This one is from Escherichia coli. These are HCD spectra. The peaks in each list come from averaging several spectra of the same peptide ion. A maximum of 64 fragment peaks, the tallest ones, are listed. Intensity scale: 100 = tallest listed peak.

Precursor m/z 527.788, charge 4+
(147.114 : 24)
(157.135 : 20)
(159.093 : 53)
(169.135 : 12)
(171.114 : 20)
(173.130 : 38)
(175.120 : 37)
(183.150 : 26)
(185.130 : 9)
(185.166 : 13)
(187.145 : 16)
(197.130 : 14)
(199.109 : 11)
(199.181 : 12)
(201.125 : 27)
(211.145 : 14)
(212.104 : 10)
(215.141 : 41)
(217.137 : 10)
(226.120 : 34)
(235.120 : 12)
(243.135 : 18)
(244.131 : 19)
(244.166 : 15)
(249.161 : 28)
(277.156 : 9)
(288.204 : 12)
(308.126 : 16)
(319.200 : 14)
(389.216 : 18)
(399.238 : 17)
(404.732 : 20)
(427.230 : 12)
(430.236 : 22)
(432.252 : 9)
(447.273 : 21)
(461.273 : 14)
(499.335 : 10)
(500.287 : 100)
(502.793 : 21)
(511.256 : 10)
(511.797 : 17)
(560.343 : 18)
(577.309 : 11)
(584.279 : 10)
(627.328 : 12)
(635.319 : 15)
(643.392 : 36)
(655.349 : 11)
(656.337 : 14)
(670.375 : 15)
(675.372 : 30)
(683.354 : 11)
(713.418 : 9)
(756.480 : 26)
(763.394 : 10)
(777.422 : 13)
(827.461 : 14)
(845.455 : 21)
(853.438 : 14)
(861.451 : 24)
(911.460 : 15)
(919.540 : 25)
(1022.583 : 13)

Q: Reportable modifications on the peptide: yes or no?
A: None.

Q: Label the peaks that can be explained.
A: 147.114 y1 | 159.093 imm. W | 201.125 y2-NH3 | 319.200 y3 | 404.732 b8(2+) | 430.236 y4-NH3 | 461.273 b9(2+) | 502.793 b10-H2O(2+) | 511.797 b10(2+) | 560.343 y5 | 675.372 y6 | 861.451 y7 | 1022.583 b10

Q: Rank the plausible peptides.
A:
- KLVMAHAGITPQWDLQTAK, probability 99%

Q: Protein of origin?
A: Bis(5'-nucleosyl)-tetraphosphatase [symmetrical] (apaH, P05637), residues 115 to 133.